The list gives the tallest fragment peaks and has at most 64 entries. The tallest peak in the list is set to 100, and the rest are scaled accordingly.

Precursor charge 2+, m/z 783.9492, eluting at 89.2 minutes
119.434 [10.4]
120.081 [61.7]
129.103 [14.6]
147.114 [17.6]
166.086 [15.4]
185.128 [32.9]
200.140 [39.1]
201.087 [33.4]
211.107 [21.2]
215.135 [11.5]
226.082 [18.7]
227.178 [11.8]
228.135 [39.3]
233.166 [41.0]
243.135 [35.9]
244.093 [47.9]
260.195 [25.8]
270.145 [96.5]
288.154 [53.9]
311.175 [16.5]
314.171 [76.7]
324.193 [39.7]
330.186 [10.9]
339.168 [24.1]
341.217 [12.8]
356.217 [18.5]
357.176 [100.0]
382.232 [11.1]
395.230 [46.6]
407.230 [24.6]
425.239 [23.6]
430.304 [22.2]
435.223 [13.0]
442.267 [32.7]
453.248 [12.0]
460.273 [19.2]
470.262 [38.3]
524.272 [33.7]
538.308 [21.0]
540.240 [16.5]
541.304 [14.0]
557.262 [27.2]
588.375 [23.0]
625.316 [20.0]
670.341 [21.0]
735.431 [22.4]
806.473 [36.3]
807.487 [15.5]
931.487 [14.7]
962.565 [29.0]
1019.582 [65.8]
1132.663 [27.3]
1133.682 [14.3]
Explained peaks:
mz,ion
147.11,y1
260.20,y2
430.30,y4
588.38,y6
735.43,y7
806.47,y8
962.57,y10
1019.58,y11
1132.66,y12
288.15,b3
435.22,b4
129.10,y1-H2O
395.23,y8-NH3++
270.15,b3-H2O
407.23,a4
228.14,internal LGG
120.08,immonium F
ID: SSLFLGGVAFGTLGLK, very strong
Elemental formula: C74H119N17O20; Theoretical neutral mass: 1565.8817 Da; Precursor error: +1.4 ppm; Order not fixed by the main ion series: S1-L3, G7-V8, G11-T12, L13-G14

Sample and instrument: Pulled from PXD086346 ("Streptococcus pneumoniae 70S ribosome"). Sample origin: Streptococcus pneumoniae TIGR4. Sample conditions: strain: TIGR4; material: purified 70S ribosome; genotype: wild type; extract: in-gel trypsin digest, three gel slices. The protease here was trypsin. Run on Q Exactive HF.